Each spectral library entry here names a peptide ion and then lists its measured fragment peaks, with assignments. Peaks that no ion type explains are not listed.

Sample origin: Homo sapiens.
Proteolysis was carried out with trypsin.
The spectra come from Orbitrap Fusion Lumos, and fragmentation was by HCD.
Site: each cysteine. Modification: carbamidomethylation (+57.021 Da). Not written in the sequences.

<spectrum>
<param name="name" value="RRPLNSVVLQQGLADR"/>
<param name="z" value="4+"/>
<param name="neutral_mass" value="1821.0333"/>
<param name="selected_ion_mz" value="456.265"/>
<MZ>175.119 321.664 361.182 412.249 461.782 474.264 518.323 531.287 582.353 642.317 659.344 674.888</MZ>
<ab>43 18 29 28 100 13 61 53 47 33 23 12</ab>
<assignment>"y(1)" "y(6)-NH3++" "y(3)" "b(7)++" "b(8)++" "y(4)" "b(9)++" "y(5)" "b(10)++" "y(6)-NH3" "y(6)" "b(12)++"</assignment>
</spectrum>
Assignment confidence: 0.99

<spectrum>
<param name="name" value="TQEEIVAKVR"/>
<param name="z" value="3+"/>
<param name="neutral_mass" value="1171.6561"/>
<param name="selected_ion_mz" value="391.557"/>
<MZ>158.091 175.119 212.101 230.112 274.186 286.695 334.728 343.239 398.757 402.281 463.276 472.277 473.317 527.305 527.796 572.390 685.480 814.512</MZ>
<ab>13 100 8 16 11 10 8 9 10 42 13 9 48 9 25 43 24 10</ab>
<assignment>"y(1)-NH3" "y(1)" "b(2)-H2O" "b(2)" "y(2)" "y(5)++" "y(6)-NH3++" "y(6)++" "y(7)-H2O++" "y(3)" "y(8)-H2O++" "y(8)++" "y(4)" "y(9)-H2O++" "y(9)-NH3++" "y(5)" "y(6)" "y(7)"</assignment>
</spectrum>
Assignment confidence: 0.99